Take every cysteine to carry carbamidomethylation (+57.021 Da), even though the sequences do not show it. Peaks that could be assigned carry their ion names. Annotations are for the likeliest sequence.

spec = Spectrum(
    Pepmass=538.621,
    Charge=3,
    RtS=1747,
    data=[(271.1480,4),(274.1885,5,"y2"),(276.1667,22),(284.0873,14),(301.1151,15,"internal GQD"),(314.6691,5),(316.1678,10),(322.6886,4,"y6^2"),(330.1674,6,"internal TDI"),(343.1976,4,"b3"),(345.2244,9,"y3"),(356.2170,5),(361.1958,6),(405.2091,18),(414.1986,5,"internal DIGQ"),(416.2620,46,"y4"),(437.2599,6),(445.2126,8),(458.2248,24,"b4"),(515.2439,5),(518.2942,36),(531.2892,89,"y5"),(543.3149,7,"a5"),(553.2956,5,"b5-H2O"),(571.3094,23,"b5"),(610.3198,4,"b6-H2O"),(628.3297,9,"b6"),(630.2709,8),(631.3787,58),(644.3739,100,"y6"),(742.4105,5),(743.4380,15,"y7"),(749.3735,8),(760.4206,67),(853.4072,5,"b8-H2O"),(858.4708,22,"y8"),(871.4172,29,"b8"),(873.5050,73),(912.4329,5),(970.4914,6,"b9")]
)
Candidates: {"IQTDIGQDVIDAAVR": 0.99}
Calculated mass: 1612.8420 Da | Residues whose order the peaks leave open: I1-T3, V14-R15

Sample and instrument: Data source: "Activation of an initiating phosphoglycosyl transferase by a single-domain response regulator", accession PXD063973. The biological source of the sample is Myxococcus xanthus DK 1622. Experimental condition: strain: DK1622 background; material: cells. The proteins were cleaved with trypsin. Fragmentation by HCD; spectra measured on Orbitrap Exploris 480.